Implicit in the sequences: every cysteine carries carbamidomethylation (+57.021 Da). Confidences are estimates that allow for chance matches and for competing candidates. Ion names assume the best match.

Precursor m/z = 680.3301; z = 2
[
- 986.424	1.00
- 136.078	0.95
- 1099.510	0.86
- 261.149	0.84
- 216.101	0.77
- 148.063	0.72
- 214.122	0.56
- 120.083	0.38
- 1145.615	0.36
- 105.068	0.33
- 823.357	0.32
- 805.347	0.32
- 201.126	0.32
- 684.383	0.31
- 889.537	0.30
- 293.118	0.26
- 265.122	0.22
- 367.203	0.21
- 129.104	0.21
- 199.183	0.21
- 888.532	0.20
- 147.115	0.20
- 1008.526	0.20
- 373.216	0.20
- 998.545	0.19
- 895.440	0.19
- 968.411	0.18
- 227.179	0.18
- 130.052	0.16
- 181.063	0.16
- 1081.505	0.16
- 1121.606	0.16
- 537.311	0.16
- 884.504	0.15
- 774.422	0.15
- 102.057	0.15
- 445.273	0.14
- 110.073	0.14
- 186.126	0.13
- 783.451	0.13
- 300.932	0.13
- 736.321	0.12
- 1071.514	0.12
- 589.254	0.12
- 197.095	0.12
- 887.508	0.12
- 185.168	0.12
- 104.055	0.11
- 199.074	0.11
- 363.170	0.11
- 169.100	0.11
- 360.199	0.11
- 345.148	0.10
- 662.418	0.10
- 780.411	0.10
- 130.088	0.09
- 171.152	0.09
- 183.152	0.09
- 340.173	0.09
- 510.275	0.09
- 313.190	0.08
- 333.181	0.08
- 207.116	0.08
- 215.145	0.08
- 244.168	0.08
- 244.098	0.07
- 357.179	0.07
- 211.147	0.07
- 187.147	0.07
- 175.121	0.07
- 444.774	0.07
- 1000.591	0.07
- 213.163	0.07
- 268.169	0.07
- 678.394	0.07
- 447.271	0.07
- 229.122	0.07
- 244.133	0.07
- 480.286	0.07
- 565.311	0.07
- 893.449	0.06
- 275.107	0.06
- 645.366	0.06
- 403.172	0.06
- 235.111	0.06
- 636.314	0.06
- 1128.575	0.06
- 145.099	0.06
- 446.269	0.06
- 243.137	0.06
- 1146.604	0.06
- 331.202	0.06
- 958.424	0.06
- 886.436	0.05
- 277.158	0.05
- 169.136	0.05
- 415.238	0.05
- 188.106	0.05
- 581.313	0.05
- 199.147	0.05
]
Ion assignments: 986.42 (b8), 136.08 (imm. Y), 1099.51 (b9), 261.15 (y2), 148.06 (y1), 120.08 (imm. F), 823.36 (b7), 805.35 (b7-H2O), 968.41 (b8-H2O), 130.05 (y1-H2O), 1081.51 (b9-H2O), 102.06 (imm. E), 736.32 (b6), 1071.51 (a9), 589.25 (b5), 244.13 (b2), 243.14 (y2-H2O), 958.42 (a8), 886.44 (y7)
Top candidate: KDETDFSYLIE (secure, 99%)
PTMs: none
Monoisotopic mass: 1358.6242 Da
Protein match: tRNA 5-hydroxyuridine methyltransferase (trmR, A0A2R7ZVR2)
Likely also present: SQFNTVFGIGYK [z=2] - 147.12 (y1), 216.10 (b2), 363.17 (b3), 367.20 (y3), 480.29 (y4), 537.31 (y5), 684.38 (y6), 783.45 (y7), 884.50 (y8), 998.55 (y9), 1145.62 (y10)

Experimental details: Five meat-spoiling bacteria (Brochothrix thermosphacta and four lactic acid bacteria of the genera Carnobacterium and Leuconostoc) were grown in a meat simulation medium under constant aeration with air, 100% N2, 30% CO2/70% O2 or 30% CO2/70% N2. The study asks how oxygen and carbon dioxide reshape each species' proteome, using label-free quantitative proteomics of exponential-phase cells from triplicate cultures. The sample: material: bacterial cells; medium: meat simulation medium; time: exponential growth phase. Proteins were cut into peptides with trypsin. The spectra come from Q Exactive HF-X, and fragmentation was by HCD.